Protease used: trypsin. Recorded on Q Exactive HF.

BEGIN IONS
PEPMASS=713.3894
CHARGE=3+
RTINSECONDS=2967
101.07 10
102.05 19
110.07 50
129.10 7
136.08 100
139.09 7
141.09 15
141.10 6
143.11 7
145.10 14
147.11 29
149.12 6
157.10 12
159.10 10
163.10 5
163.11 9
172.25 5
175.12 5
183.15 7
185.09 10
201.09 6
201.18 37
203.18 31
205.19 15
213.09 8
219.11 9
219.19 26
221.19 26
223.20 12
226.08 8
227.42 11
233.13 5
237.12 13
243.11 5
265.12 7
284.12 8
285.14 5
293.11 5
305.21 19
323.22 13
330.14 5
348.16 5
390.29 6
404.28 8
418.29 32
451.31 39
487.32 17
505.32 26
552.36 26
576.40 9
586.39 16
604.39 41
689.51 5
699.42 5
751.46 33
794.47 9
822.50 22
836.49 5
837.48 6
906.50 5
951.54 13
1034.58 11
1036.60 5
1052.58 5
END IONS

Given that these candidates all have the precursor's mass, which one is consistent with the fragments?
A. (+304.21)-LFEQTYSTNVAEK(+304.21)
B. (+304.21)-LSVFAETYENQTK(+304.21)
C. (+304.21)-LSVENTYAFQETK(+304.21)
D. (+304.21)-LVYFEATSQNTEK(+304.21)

Answer: B
A count of matched b and y ions gives 3 for A, 10 for B, 5 for C and 2 for D.

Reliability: almost certain, 99%
Annotation: 101.07 [imm(Q)] | 102.05 [imm(E)] | 136.08 [imm(Y)] | 201.09 [internal AE] | 219.11 [internal FA] | 243.11 [internal NQ] | 265.12 [internal TY] | 305.21 [tag ion] | 330.14 [internal FAE-H2O] | 348.16 [internal FAE] | 390.29 [a1+] | 418.29 [b1+] | 451.31 [y1+] | 487.32 [b2-H2O+] | 505.32 [b2+] | 552.36 [y2+] | 576.40 [a3+] | 586.39 [b3-H2O+] | 604.39 [b3+] | 751.46 [b4+] | 794.47 [y4+] | 822.50 [b5+] | 951.54 [b6+] | 1034.58 [b7-H2O+] | 1052.58 [b7+]